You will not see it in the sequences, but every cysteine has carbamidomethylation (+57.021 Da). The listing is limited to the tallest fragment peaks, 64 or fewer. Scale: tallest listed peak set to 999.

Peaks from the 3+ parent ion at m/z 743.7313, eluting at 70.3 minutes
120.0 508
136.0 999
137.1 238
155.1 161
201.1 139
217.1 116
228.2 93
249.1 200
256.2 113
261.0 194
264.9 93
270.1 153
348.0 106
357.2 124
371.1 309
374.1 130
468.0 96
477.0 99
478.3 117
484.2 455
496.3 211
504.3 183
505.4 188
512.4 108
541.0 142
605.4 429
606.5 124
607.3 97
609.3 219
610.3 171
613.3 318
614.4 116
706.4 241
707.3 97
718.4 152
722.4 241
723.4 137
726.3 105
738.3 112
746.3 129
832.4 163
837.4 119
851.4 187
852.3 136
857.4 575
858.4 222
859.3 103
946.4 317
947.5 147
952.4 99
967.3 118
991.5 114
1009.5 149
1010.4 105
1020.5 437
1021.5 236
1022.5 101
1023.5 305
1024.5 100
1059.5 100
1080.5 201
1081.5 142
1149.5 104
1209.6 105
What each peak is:
ion	m/z
y(1)	155.1
y(2)	256.2
y(3)	357.2
y(4)	504.3
y(5)	605.4
y(6)	718.4
y(7)	832.4
y(8)	946.4
y(9)	1059.5
b(6)	706.4
b(7)	837.4
b(8)^2+	484.2
b(9)	1023.5
b(9)^2+	512.4
F immonium	120.0
y(5) iso1	606.5
b(6) iso1	707.3
y(8) iso1	947.5
b(9) iso1	1024.5
Sequence: K[Label:13C(6)15N(2)]LDEIVMEGFLNNLTFTTK[Label:13C(6)15N(2)]
Probability: 0.99
Modified residues: a heavy SILAC label on K1 and a heavy SILAC label on K19
Molecular formula: C88[13C]12H161N19[15N]4O31S
Explained intensity: 32%
Cleavages seen: 13 of 18
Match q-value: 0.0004
Species: Saccharomyces cerevisiae
Neutral mass: 2228.172 Da
Order not shown by the fragments: K1-V6

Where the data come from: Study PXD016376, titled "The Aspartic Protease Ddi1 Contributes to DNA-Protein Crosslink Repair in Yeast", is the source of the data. Taxon: Saccharomyces cerevisiae. Experimental condition: material: chromatin fraction. Proteolysis was carried out with trypsin. How were the spectra acquired? On Orbitrap Fusion, using HCD. Expect fragment mass errors of up to 0.5 m/z.